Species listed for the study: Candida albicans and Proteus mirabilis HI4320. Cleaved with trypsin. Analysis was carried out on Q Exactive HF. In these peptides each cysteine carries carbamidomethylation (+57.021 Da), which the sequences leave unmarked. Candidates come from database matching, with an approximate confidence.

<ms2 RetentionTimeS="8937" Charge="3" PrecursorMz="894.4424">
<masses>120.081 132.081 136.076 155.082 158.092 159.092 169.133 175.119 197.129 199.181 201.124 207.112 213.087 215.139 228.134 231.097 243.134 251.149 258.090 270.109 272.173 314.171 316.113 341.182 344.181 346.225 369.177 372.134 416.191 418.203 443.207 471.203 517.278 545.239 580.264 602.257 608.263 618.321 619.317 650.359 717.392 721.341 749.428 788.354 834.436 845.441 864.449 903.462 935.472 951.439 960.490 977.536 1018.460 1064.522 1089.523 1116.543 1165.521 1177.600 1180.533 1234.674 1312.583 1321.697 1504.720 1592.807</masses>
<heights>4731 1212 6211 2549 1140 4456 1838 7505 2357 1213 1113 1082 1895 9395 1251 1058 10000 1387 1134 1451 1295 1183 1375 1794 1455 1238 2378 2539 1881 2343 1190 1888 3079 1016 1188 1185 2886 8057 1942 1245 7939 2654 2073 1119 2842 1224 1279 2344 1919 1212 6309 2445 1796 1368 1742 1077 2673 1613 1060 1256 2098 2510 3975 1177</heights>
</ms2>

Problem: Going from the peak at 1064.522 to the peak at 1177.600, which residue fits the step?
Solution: Taking the difference yields 113.078, in agreement with leucine or isoleucine (L/I), residue mass 113.084.

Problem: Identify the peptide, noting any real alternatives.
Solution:
  LETPCNVHLLPGFNEGWVTVQDR	confident

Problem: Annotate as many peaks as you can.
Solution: y1 = 175.119, y3 = 418.203, y4 = 517.278, y5 = 618.321, y6 = 717.392, y7 = 903.462, y8 = 960.490, y9 = 1089.523, y13 = 1504.720, b2 = 243.134, b3 = 344.181, b8 = 951.439, b9 = 1064.522, b10 = 1177.600, b14 = 1592.807, y1-NH3 = 158.092, a2 = 215.139, internal-PG = 155.082, internal-VT = 201.124, internal-ET-H2O = 213.087, internal-VQ = 228.134, internal-ET = 231.097, internal-HL = 251.149, internal-PC = 258.090, internal-PCN = 372.134, internal-PGFN = 416.191, internal-PCNV = 471.203, internal-PGFNE = 545.239, internal-PGFNEG = 602.257, internal-PCNVH = 608.263, internal-PCNVHL = 721.341, immonium F = 120.081, immonium W = 159.092

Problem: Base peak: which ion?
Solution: The signal at m/z 243.134 corresponds to b2, namely the first 2 residues (LE), charge 1+.

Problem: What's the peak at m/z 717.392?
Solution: m/z 717.392 is identified as y6, representing the last 6 residues (VTVQDR), charge 1+.